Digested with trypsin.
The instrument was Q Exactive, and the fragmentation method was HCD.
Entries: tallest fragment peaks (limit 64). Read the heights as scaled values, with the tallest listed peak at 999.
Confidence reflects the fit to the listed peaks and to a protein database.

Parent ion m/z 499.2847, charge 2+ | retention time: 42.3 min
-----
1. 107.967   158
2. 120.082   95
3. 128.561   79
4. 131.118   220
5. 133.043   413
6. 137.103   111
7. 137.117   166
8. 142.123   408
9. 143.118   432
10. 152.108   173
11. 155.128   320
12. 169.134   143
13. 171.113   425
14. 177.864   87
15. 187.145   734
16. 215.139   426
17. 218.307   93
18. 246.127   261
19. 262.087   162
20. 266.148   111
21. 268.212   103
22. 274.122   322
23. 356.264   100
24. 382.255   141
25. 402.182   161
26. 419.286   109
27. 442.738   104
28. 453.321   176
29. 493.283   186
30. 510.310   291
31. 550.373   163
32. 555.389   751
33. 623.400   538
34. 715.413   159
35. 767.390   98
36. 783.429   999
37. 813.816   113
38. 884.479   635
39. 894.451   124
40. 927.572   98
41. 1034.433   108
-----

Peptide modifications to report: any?
Yes. Present: carbamidomethylation on C3 and a heavy SILAC label on K8.

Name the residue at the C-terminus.
K = lysine.

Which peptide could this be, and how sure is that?
#1 LTC(+57.02)LQNLK(+8.01) (near certain, 99%)

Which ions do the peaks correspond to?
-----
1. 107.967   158 unknown
2. 120.082   95 unknown
3. 128.561   79 unknown
4. 131.118   220 unknown
5. 133.043   413 immonium C(cam)
6. 137.103   111 unknown
7. 137.117   166 y1-H2O
8. 142.123   408 unknown
9. 143.118   432 unknown
10. 152.108   173 unknown
11. 155.128   320 y1
12. 169.134   143 unknown
13. 171.113   425 unknown
14. 177.864   87 unknown
15. 187.145   734 a2
16. 215.139   426 b2
17. 218.307   93 unknown
18. 246.127   261 C(+57.02)L-CO internal
19. 262.087   162 TC(+57.02) internal
20. 266.148   111 unknown
21. 268.212   103 y2
22. 274.122   322 C(+57.02)L internal
23. 356.264   100 unknown
24. 382.255   141 y3
25. 402.182   161 C(+57.02)LQ internal
26. 419.286   109 unknown
27. 442.738   104 y7²⁺
28. 453.321   176 unknown
29. 493.283   186 y4-NH3
30. 510.310   291 y4
31. 550.373   163 unknown
32. 555.389   751 unknown
33. 623.400   538 y5
34. 715.413   159 unknown
35. 767.390   98 unknown
36. 783.429   999 y6
37. 813.816   113 unknown
38. 884.479   635 y7
39. 894.451   124 unknown
40. 927.572   98 unknown
41. 1034.433   108 unknown
-----

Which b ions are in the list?
b2.

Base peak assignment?
That's y6 at m/z 783.429, in other words the last 6 residues (CLQNLK), charge 1+.